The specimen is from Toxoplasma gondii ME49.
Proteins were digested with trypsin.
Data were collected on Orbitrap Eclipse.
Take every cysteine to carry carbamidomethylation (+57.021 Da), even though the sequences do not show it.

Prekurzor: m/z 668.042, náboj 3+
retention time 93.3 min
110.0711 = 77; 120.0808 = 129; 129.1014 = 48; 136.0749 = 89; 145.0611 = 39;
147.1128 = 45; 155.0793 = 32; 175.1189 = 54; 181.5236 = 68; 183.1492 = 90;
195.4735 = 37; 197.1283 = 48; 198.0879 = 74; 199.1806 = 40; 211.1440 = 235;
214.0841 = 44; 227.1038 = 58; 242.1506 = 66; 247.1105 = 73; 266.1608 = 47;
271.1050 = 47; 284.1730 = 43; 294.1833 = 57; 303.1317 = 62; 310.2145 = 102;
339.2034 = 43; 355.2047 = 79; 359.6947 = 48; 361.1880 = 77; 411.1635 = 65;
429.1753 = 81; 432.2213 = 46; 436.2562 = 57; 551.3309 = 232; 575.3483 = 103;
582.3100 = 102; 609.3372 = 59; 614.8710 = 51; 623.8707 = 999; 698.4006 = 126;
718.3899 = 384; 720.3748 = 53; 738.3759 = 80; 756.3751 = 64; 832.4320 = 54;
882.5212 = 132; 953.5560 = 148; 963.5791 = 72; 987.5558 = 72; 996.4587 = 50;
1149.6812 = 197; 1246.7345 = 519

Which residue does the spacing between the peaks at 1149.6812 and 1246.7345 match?
Observed 97.0533, residue mass 97.0528, matched to proline (P).

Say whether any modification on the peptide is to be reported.
None to report.

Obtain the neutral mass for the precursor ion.
2001.104 Da, the result of (m/z minus 1.00728) times 3.

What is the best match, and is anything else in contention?
GSASGSPLVPPVAALFPVAHK (confidence 99%)

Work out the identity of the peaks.
mz,ion
110.07,Imm-H
120.08,Imm-F
129.10,y1-H2O
145.06,b2
147.11,y1
183.15,int PL-CO
197.13,int VP
198.09,b3-H2O
211.14,int PL
242.15,int VAA
266.16,y2-H2O
284.17,y2
294.18,int VPP
303.13,b4
310.21,int PLV
339.20,int PVAA
429.18,b6-H2O
436.26,int PPVAA
551.33,y5
575.35,y11++
623.87,y12++
698.40,y6
738.38,b9-H2O
882.52,y8
953.56,y9
1149.68,y11
1246.73,y12

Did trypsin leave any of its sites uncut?
None were missed.

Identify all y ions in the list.
y1, y2, y5, y6, y8, y9, y11 and y12.

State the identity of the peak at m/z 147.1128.
Peak at m/z 147.1128, assigned y1: the last residue (K), charge 1+.

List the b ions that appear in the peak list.
b2 and b4.